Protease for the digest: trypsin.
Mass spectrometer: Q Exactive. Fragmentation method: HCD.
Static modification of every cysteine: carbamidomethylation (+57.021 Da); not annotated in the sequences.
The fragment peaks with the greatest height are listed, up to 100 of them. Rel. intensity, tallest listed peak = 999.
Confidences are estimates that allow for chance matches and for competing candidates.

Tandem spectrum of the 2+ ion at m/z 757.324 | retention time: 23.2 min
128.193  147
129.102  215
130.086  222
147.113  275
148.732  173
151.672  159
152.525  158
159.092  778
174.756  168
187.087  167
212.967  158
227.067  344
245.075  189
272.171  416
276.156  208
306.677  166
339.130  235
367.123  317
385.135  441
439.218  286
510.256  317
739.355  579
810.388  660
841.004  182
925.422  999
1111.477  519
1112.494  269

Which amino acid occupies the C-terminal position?
Lysine, symbol K.

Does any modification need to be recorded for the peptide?
None to report.

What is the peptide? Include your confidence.
EDGTWDAGTAAYEK (prob. 99%)

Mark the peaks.
129.102 [y1-H2O], 130.086 [y1-NH3], 147.113 [y1], 159.092 [immonium W], 227.067 [b2-H2O], 245.075 [b2], 276.156 [y2], 385.135 [b4-H2O], 439.218 [y3], 510.256 [y4], 739.355 [y7], 810.388 [y8], 925.422 [y9]

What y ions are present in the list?
y1, y2, y3, y4, y7, y8 and y9.